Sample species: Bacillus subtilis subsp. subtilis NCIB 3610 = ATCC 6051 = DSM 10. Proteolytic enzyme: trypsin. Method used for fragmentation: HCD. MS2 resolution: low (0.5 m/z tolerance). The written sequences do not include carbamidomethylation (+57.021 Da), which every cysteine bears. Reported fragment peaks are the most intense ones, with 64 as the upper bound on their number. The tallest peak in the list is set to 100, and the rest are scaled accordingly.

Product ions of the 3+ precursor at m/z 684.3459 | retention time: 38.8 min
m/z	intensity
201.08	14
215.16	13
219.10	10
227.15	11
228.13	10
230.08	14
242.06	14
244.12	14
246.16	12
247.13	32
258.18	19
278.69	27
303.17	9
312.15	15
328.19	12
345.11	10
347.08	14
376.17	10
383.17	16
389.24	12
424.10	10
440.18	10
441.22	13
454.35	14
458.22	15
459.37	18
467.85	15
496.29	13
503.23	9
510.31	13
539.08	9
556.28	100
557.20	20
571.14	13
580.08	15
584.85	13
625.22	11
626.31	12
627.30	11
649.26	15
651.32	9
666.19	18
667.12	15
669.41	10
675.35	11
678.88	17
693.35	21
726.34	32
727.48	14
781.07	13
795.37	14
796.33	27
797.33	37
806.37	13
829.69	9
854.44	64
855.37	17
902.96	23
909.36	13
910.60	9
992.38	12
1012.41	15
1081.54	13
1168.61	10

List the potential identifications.
VM(+15.99)EDGFSTSGGLGAGLPGVKR 0.99

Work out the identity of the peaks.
{"303.17": "y2", "459.37": "y4", "556.28": "y5", "278.69": "y5^2+", "669.41": "y6", "726.34": "y7", "797.33": "y8", "854.44": "y9", "1081.54": "y12", "1168.61": "y13", "584.85": "y13^2+", "424.10": "y14^3+", "678.88": "y15^2+", "781.07": "y17^2+", "902.96": "y19^2+", "247.13": "b2", "376.17": "b3", "441.22": "y4-H2O", "219.10": "a2", "651.32": "y6-H2O or y20^3+", "557.20": "y5 13C", "727.48": "y7 13C", "855.37": "y9 13C"}

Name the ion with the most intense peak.
m/z 556.28, ion y5, the last 5 residues (PGVKR), charge 1+.

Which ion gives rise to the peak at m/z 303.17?
What appears at m/z 303.17 is y2, namely the last 2 residues (KR), charge 1+.

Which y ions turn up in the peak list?
y2, y4, y5, y6, y7, y8, y9, y12, y13, y14, y15, y17 and y19.

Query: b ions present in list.
b2 and b3.